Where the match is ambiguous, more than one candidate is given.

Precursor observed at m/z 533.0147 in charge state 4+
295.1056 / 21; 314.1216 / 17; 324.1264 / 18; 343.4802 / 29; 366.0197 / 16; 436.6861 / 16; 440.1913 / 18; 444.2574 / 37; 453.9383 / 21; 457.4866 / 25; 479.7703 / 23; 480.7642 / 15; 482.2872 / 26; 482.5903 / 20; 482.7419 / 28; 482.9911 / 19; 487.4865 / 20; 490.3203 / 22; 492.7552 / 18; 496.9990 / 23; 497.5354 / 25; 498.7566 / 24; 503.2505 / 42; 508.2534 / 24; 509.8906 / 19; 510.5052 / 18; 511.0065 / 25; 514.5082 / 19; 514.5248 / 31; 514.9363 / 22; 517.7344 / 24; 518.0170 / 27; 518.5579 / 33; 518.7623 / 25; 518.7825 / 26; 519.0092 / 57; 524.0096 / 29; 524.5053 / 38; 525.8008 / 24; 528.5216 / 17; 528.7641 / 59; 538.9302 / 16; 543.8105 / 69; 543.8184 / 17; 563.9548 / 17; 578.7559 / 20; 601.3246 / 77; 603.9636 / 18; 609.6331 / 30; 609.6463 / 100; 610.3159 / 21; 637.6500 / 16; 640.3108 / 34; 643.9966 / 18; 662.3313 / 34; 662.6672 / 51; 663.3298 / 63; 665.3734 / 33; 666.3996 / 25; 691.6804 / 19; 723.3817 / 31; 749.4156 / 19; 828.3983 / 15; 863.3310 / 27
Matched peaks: 543.8105 -> y9^2, 601.3246 -> y10^2 +D, 665.3734 -> y11^2 +K, 563.9548 -> y14^3 +MND, 482.7419 -> y16^4 +TH, 662.3313 -> y17^3 +G, 496.9990 -> y17^4, 518.7623 -> y18^4 +S, 440.1913 -> b5, 482.9911 -> y16^4 isotope, 519.0092 -> y18^4 isotope, 662.6672 -> y17^3 isotope
Assignment: GSGTHMNDKDKNVRQRNAT
P(correct): 0.90
Mods: none | Theoretical neutral mass: 2128.0192 Da | Share of listed intensity explained: 25% | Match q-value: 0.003 | Source protein: Basigin (Bsg, P18572) | Protein's organism: Mus musculus | Measured neutral mass: 2128.030 Da

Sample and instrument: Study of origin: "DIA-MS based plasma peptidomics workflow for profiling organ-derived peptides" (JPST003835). The sample is from Mus musculus. Sample details: material: liver; extract: endogenous peptide extract. These are peptides measured without any protease digest. Acquired on timsTOF HT.